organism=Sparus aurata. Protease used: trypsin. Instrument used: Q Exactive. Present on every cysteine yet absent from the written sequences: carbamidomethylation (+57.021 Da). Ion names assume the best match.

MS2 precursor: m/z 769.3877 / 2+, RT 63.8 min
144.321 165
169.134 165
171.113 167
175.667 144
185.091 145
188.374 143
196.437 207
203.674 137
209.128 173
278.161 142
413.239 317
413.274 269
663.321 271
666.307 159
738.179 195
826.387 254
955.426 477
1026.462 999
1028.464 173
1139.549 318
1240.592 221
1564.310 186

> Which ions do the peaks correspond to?
y8 (1026.46), y7 (955.43), y9 (1139.55), int PTTL (413.24), y5 (663.32), y6 (826.39), y10 (1240.59), a2 (169.13)

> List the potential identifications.
VPTTLAEYCVQTR
P(correct): 99%

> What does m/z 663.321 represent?
m/z 663.321 is identified as y5, representing the last 5 residues (CVQTR), charge 1+.

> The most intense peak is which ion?
The annotation at m/z 1026.462 is y8, which stands for the last 8 residues (AEYCVQTR), charge 1+.

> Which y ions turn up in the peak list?
y5, y6, y7, y8, y9 and y10.